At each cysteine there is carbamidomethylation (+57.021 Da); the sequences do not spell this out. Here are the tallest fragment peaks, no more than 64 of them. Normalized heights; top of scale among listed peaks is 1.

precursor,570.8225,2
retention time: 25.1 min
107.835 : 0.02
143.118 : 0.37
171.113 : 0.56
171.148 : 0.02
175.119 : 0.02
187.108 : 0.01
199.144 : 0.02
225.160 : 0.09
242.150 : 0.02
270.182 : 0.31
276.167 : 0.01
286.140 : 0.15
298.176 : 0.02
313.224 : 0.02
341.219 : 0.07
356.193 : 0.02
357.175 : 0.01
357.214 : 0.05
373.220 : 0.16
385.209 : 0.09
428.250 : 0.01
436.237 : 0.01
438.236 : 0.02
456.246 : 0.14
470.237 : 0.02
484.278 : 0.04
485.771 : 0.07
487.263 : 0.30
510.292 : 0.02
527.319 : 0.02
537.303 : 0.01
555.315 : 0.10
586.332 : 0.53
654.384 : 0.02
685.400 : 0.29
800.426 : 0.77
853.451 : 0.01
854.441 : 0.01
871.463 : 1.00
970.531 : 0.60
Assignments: y8 871.463, y7 800.426, y9 970.531, b2 171.113, y5 586.332, a2 143.118, b3 270.182, y4 487.263, y6 685.400, y3 373.220, int(VAD) 286.140, b5 456.246, b6 555.315, int(VVAD) 385.209, y9++ 485.771, b4 341.219, b5-H2O 438.236, b7 654.384, y1 175.119, a4 313.224, y3-NH3 356.193, int(VV) 199.144, a6 527.319, y4-NH3 470.237, int(VV-CO) 171.148, y8++ 436.237, b6-H2O 537.303, a5 428.250, y8-NH3 854.441, y8-H2O 853.451, y2 276.167
Ranking: {"AVVADVVNPTR": "99%"}
Modifications: none
Monoisotopic mass: 1139.6299 Da
Share of listed intensity explained: 95%
Backbone bonds with an ion: 9 of 10
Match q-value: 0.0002
Protein: Cell shape-determining protein MreC (mreC, A0A0D8FXX3)
Taxon: Ferrimicrobium acidiphilum
Measured neutral mass: 1139.630 Da

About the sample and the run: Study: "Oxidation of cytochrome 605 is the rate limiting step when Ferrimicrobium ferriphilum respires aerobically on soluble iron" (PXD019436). The sample was sourced from Ferrimicrobium acidiphilum DSM 19497. Sample details: run type: fraction series; strain: DSM 19497; material: cells; fraction: basic reverse phase fraction 07. Protease for the digest: trypsin. The instrument was Orbitrap Fusion, and the fragmentation method was HCD.